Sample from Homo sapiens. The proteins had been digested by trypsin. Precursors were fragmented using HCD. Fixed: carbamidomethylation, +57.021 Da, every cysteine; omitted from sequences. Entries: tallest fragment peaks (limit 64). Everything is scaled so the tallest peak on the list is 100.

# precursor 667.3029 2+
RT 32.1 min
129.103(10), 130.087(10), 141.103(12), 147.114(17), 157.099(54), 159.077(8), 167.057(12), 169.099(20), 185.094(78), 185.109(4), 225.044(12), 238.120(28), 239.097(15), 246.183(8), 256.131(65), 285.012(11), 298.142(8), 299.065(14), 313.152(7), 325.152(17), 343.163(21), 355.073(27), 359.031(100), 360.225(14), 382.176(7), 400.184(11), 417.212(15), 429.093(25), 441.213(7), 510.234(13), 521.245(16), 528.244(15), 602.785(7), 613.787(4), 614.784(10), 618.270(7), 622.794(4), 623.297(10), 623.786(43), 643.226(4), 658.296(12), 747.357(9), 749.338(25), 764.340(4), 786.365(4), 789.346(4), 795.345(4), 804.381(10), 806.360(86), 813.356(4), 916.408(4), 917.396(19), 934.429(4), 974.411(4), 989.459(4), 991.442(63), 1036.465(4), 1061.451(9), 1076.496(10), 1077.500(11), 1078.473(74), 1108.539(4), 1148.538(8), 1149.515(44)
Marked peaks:
806.360	y7
185.094	b2
1078.473	y10
256.131	b3
991.442	y9
157.099	a2
1149.515	y11
623.786	y12²⁺
238.120	b3-H2O
749.338	y6
343.163	b4
169.099	int. PA
917.396	y8-NH3
147.114	y1
325.152	b4-H2O
521.245	y4
528.244	b6
510.234	b6-H2O
141.103	int. PA-CO
658.296	prec-H2O²⁺
400.184	b5
129.103	y1-H2O
614.784	y12-H2O²⁺
130.087	y1-NH3
1061.451	y10-NH3
159.077	int. AS
246.183	y2
441.213	int. PASGQ
382.176	b5-H2O
313.152	int. PASG
813.356	b9
795.345	b9-H2O
974.411	y9-NH3
Best candidate: SPASGQGPMCN(deam)VK (high, 99%)
PTMs: deamidation on N11; Theoretical neutral mass: 1332.5802 Da; Precursor error: +8.3 ppm; Bond coverage: 10 of 12; Organism: Homo sapiens; Measured neutral mass: 1332.591 Da; Residues the ladder does not order: P8-M9, C10-N11